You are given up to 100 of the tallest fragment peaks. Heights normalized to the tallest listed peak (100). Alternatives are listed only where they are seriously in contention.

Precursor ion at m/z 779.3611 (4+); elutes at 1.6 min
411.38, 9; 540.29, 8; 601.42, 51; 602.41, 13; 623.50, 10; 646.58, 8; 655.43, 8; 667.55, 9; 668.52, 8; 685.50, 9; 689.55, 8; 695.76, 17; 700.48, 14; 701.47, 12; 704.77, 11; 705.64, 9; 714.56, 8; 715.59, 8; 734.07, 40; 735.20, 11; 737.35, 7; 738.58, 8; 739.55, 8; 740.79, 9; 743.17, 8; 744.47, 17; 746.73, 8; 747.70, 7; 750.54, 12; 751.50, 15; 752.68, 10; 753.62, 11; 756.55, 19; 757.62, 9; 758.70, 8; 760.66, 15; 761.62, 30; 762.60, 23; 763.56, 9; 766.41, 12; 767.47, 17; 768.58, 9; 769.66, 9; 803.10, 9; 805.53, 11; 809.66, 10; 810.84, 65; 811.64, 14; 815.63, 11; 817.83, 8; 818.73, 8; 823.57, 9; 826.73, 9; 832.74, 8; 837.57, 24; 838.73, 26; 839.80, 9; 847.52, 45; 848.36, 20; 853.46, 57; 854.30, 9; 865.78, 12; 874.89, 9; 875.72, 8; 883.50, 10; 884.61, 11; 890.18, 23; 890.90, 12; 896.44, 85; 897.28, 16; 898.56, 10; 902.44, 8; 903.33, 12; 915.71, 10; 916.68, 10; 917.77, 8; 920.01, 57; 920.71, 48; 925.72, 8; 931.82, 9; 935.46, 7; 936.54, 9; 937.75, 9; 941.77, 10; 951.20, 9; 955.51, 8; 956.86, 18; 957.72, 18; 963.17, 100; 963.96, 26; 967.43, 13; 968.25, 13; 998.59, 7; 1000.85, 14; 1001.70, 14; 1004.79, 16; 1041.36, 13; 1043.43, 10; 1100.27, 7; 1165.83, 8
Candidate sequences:
  LNEAEQVMDM[+15.9949]FGDHFGLNIVHVPAEER with an M+1 precursor	40%
  LNEAEQVMDM[+15.9949]FGDHFGLN[+0.9840]IVHVPAEER	10%
  LN[+0.9840]EAEQVMDM[+15.9949]FGDHFGLNIVHVPAEER	10%
Fragment annotation for the first candidate: y25³⁺ 963.17, y23³⁺ 896.44, y21³⁺ 810.84, y22³⁺ 853.46, y5 601.42, y19³⁺ 734.07, y7 837.57, y6 700.48, y5 13C 602.41, b7-H2O 766.41, b15²⁺ 890.90, y14²⁺ 809.66, y8 936.54, y20²⁺ 1165.83, y17³⁺ 646.58, y19²⁺ 1100.27

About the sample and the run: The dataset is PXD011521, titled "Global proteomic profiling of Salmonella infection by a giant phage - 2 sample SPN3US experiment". The proteins had been digested by trypsin. Acquisition was done on LTQ Orbitrap Velos. The fragment scans are low resolution (about ±0.5 m/z).